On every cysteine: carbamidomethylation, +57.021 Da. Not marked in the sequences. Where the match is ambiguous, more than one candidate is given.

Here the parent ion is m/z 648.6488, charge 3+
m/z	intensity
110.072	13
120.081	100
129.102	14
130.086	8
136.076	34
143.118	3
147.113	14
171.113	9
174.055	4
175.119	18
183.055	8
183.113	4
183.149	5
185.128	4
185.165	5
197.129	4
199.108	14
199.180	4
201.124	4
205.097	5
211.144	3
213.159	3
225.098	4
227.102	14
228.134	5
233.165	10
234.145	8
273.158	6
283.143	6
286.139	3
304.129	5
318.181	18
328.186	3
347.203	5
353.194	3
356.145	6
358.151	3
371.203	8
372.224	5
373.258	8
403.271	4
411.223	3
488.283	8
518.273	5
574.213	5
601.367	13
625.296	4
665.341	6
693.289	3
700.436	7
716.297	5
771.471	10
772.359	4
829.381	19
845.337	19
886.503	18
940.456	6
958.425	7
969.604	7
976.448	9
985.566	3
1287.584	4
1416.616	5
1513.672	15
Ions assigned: [(147.11, "y1"), (234.15, "y2"), (371.20, "y3"), (518.27, "y4"), (665.34, "y5"), (1287.58, "y9"), (1416.62, "y10"), (1513.67, "y11"), (171.11, "b2"), (318.18, "b3"), (129.10, "y1-H2O"), (130.09, "y1-NH3"), (353.19, "y3-H2O"), (143.12, "a2"), (356.15, "internal-PEE"), (574.21, "internal-PEEW(+31.99)"), (110.07, "imm. H"), (120.08, "imm. F")]
Proposed peptides:
* LGFIPEEW(+31.99)FQFFHSK: 45%
* LGFLPEEW(+31.99)FQFFHSK: 45%

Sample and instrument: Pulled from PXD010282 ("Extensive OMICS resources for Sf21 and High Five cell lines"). Organisms in this study: Spodoptera frugiperda and Trichoplusia ni. Conditions of this sample: strain: Sf21; material: cells; extract: tryptic peptides, high pH reversed-phase prefractionated; method: MaxQuant Andromeda peak list, HCD FTMS. Proteolysis was carried out with trypsin. Note that fragments of known charge are reported as if singly charged.